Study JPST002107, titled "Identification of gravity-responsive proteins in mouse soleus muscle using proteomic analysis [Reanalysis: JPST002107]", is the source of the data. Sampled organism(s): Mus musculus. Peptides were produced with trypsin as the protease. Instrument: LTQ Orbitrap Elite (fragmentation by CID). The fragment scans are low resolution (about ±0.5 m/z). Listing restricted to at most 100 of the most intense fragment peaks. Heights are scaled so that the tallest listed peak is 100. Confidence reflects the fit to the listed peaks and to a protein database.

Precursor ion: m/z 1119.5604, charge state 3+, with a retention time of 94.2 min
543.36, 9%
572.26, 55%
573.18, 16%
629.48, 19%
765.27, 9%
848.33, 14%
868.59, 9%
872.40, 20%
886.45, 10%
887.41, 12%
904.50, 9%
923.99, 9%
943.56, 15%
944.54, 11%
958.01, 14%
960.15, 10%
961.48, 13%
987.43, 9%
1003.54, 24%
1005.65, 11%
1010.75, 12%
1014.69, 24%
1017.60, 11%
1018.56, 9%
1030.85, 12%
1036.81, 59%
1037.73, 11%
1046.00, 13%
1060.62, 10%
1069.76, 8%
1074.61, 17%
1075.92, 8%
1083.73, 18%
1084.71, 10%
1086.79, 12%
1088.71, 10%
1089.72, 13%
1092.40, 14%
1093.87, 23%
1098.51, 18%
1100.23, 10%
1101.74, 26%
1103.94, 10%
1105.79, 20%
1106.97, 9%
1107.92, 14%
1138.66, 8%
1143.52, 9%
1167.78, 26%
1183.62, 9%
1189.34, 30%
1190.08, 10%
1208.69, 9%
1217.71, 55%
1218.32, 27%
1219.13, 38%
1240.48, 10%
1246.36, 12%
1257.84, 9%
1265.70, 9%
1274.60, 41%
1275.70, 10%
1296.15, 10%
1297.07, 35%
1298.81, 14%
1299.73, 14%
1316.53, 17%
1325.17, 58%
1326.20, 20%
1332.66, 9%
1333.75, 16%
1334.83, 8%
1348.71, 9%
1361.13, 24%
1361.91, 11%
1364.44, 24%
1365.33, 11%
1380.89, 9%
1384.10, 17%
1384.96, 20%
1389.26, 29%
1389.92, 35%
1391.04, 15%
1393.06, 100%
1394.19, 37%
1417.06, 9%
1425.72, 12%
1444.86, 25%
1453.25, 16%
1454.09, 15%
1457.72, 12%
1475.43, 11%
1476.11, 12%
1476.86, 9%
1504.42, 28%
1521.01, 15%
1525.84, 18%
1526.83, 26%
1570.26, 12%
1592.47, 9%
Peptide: TFTTQETITNAETAKEWFLEAAK(cm)DPSAVAK 30%; TFTTQETITNAETAK(cm)EWFLEAAKDPSAVAK 25%; something unlisted 45%
Interpreted peaks (first sequence):
y6	572.26
y12	1257.84
y17 2+	960.15
y18 2+	1010.75
y21 2+	1167.78
y22 2+	1218.32
y23 2+	1274.60
y24 2+	1325.17
y25 2+	1389.92
y27 2+	1504.42
y28 3+	1036.81
b11	1208.69
b24 2+	1393.06
b27 2+	1521.01
b28 2+	1570.26
y6 isotope	573.18